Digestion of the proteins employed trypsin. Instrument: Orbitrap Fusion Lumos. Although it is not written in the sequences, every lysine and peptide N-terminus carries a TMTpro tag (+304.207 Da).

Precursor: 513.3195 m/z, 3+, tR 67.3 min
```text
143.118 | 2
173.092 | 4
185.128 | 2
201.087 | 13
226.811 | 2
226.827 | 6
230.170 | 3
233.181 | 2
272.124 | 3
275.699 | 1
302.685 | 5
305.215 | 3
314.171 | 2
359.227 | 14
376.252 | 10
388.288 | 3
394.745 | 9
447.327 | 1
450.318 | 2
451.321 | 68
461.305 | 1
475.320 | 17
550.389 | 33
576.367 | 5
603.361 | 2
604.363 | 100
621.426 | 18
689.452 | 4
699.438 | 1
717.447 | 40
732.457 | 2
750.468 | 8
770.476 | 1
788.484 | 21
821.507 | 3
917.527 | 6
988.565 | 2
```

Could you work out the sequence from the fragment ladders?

With a charge of 3+, the precursor at m/z 513.3195 amounts to 1536.937 Da as a neutral molecule.

From the C-terminus, the y series, with water plus one proton (19.018) as its origin:
y1 451.321: +432.303 = K(+304.21)
y2 550.389: +99.068 = V
y3 621.426: +71.037 = A
y4 750.468: +129.042 = E
y5 821.507: +71.039 = A
Gap from the last y ion to MH+: 716.44 = an open gap

We read the b series from the N-terminus, starting from a proton (1.007):
b1 376.252: +375.245 = A with the terminal +304.21
b2 475.320: +99.068 = V
b3 604.363: +129.043 = E
b4 717.447: +113.084 = L/I
b5 788.484: +71.037 = A
b6 917.527: +129.043 = E
b7 988.565: +71.038 = A
MH+ less water exceeds the last b ion by 531.37, corresponding to a gap that fits K(+304.21) + V (order open)

The matched peptide reads AVEIAEAVK and has a calculated mass of 1536.937 Da. These steps cannot tell L from I.

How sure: 0.99
Peaks accounted for:
  173.092 internal AE-CO
  185.128 internal IA
  201.087 internal AE
  272.124 internal AEA
  275.699 y2++
  305.215 tag ion
  314.171 internal EIA
  376.252 b1
  447.327 a2
  451.321 y1
  475.320 b2
  550.389 y2
  576.367 a3
  604.363 b3
  621.426 y3
  689.452 a4
  699.438 b4-H2O
  717.447 b4
  732.457 y4-H2O
  750.468 y4
  770.476 b5-H2O
  788.484 b5
  821.507 y5
  917.527 b6
  988.565 b7